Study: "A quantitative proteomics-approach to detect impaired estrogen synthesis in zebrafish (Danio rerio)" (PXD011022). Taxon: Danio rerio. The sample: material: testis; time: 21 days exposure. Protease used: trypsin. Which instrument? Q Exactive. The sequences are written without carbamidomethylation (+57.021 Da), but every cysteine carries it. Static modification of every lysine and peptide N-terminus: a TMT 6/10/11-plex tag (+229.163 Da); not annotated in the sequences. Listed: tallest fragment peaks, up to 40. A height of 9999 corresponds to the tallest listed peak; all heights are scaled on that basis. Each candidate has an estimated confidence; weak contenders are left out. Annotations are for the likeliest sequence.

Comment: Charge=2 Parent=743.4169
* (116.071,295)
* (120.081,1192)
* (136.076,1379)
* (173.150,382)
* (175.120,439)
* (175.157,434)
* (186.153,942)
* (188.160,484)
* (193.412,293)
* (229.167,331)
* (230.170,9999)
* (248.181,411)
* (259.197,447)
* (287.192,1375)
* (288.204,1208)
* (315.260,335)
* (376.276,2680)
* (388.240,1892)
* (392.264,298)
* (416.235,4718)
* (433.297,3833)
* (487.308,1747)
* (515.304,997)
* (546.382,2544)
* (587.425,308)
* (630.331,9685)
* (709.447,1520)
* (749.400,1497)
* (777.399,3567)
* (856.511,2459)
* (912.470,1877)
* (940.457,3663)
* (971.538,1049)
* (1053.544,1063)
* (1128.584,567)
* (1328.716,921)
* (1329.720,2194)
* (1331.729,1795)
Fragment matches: y(1) +K = 376.276, y(2) +G = 433.297, y(3) +L = 546.382, y(4) +Y = 709.447, y(5) +F = 856.511, y(6) +D = 971.538, b(1) +G = 287.192, b(2) +E = 416.235, b(3) +V = 515.304, b(4) +D = 630.331, b(5) +F = 777.399, b(6) +Y = 940.457, b(7) +L = 1053.544, a(1) = 259.197, a(2) = 388.240, a(3) = 487.308, a(5) = 749.400, a(6) = 912.470, Imm-F = 120.081, Imm-Y = 136.076, whole tag = 230.170
Assignment: GEVDFYLGK - 99%
Modifications: only the fixed ones | Elemental formula: C64[13C]8H110N12[15N]2O19 | Error: -5.9 ppm | Backbone bonds with an ion: 8 of 8 | Observed mass: 1484.819 Da